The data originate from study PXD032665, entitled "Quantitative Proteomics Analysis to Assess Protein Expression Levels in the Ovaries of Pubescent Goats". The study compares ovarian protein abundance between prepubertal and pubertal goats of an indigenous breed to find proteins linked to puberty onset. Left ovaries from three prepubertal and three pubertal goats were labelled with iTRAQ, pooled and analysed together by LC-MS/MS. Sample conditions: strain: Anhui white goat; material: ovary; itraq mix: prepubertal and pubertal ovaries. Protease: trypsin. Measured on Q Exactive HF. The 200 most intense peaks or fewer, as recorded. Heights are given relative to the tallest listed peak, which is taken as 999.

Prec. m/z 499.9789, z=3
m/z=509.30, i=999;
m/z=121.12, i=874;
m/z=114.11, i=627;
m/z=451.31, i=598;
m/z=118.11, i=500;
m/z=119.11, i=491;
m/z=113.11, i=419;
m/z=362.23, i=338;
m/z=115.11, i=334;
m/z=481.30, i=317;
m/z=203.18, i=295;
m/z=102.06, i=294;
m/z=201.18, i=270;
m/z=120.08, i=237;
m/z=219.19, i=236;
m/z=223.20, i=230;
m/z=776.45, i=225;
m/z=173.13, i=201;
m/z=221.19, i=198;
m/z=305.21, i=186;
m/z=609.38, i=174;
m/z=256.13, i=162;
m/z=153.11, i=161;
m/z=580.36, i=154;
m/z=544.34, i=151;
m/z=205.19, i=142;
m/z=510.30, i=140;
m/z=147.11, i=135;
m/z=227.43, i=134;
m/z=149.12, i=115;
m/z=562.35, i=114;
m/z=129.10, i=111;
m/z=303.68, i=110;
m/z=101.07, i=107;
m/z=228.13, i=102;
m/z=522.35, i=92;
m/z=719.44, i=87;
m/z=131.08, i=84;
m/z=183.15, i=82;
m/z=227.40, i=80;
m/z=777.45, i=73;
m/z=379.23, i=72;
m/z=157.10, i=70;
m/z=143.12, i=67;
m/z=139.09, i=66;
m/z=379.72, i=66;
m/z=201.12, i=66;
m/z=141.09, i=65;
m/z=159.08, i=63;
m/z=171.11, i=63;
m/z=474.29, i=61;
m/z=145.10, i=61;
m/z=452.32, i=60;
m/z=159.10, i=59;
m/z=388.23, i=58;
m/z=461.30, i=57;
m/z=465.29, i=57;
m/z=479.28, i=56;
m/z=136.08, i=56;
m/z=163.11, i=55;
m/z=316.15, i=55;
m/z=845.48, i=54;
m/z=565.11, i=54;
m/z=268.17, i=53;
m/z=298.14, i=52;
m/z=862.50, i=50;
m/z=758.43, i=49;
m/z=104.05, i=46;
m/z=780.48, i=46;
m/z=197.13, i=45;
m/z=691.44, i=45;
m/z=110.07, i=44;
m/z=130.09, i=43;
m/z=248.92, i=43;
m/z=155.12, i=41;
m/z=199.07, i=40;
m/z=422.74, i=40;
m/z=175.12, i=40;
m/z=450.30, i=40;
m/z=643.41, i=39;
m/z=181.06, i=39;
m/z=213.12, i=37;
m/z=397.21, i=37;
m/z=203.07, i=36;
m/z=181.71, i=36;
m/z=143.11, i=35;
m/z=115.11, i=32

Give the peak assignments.
y1 +K(+304.21) 451.31
y2 +A 522.35
y3 +S 609.38
b1 +(+304.21)-G 362.23
b2 +F 509.30
b4 +PL 719.44
b5 +G 776.45
a2 481.30
a4 691.44
tag ion 305.21
reporter ion 113.11
reporter ion 114.11
reporter ion 115.11
reporter ion 115.11
reporter ion 118.11
reporter ion 119.11
reporter ion 121.12
y1 M+1 452.32
b2 M+1 510.30
b5 M+1 777.45

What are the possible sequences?
(+304.21)-GFPLGLSAK(+304.21)
Assignment confidence: 99%

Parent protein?
SLAIN motif family member 2 (SLAIN2, A0A452EGH9), residues 66 to 74.

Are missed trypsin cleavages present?
None present.

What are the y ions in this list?
y1, y2 and y3.

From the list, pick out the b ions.
b1, b2, b4 and b5.